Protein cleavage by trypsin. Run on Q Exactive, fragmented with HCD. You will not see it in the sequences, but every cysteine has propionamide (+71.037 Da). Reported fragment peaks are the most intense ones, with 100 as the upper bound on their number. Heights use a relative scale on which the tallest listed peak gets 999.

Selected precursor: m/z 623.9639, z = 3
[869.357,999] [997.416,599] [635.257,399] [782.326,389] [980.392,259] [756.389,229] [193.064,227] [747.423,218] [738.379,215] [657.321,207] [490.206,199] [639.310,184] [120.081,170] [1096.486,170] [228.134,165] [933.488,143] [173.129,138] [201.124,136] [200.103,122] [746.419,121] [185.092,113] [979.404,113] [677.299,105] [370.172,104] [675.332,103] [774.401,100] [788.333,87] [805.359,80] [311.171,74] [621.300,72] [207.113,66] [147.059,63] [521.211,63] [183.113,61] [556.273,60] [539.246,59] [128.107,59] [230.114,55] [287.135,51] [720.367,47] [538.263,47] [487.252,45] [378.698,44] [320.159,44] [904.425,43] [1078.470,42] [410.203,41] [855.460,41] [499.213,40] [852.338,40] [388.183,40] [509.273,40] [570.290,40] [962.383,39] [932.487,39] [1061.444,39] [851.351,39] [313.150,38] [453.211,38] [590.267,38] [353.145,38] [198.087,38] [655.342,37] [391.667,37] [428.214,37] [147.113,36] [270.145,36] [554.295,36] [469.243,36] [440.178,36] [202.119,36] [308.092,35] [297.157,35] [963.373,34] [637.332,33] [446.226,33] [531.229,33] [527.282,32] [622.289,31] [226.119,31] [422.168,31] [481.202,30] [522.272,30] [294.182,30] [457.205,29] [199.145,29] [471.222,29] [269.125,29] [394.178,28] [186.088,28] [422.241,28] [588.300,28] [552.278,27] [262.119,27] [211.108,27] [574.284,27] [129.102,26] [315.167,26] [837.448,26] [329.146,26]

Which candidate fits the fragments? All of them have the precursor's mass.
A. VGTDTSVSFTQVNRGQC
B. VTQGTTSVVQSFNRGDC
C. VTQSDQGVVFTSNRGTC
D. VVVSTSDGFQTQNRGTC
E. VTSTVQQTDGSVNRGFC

Choice B, VTQGTTSVVQSFNRGDC.

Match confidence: 0.99
Interpreted peaks: 193.064 y1 | 308.092 y2 | 521.211 y4 | 635.257 y5 | 782.326 y6 | 391.667 y6^2+ | 869.357 y7 | 997.416 y8 | 499.213 y8^2+ | 1096.486 y9 | 201.124 b2 | 487.252 b5 | 588.300 b6 | 675.332 b7 | 774.401 b8 | 851.351 y7-H2O | 852.338 y7-NH3 | 979.404 y8-H2O | 980.392 y8-NH3 | 490.206 y8-H2O^2+ | 1078.470 y9-H2O | 183.113 b2-H2O | 311.171 b3-H2O | 469.243 b5-H2O | 570.290 b6-H2O | 657.321 b7-H2O | 756.389 b8-H2O | 855.460 b9-H2O | 173.129 a2 | 186.088 internal QG | 199.145 internal VV | 202.119 internal TQ-CO | 228.134 internal VQ | 230.114 internal TQ | 262.119 internal FN | 269.125 internal TQG-H2O | 287.135 internal TQG | 297.157 internal VQS-H2O | 315.167 internal VQS | 388.183 internal TQGT | 120.081 imm. F